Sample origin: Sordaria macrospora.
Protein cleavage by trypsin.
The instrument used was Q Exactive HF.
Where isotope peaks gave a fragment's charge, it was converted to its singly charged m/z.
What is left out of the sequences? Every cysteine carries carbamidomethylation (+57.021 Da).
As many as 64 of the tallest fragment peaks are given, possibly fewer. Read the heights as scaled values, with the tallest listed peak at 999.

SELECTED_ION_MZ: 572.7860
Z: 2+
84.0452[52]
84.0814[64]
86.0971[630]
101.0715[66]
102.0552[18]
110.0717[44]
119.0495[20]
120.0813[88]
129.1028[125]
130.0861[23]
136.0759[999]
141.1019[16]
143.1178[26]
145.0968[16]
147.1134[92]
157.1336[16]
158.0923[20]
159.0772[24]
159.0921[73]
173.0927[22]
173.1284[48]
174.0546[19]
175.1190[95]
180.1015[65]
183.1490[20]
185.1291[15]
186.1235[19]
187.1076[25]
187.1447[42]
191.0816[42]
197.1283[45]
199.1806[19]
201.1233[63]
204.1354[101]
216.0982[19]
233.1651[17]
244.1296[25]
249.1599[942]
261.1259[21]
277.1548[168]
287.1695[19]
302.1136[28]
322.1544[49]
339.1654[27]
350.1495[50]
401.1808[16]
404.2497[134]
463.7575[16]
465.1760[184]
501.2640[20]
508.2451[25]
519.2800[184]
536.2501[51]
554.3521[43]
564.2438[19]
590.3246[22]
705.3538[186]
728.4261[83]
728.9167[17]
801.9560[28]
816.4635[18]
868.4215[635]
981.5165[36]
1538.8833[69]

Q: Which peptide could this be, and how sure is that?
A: YIYWDVTGK 99%

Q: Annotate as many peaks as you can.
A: 147.1134 y1 +K | 204.1354 y2 +G | 404.2497 y4 +VT | 519.2800 y5 +D | 705.3538 y6 +W | 868.4215 y7 +Y | 981.5165 y8 +I | 277.1548 b2 +YI | 129.1028 y1-18 | 130.0861 y1-17 | 186.1235 y2-18 | 187.1076 y2-17 | 287.1695 y3-18 | 501.2640 y5-18 | 249.1599 a2 | 159.0772 int. TG | 173.1284 int. VT-28 | 201.1233 int. VT | 302.1136 int. WD | 322.1544 int. YW-28 | 350.1495 int. YW | 401.1808 int. WDV | 465.1760 int. YWD | 564.2438 int. YWDV | 84.0814 K-17 immonium | 86.0971 L/I immonium | 136.0759 Y immonium | 159.0921 W immonium

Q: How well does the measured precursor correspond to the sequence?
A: Referenced to the computed m/z of 572.7873, the error is -2.3 ppm.

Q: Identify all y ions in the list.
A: y1, y2, y4, y5, y6, y7 and y8.

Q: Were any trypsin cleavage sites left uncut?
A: No site was missed.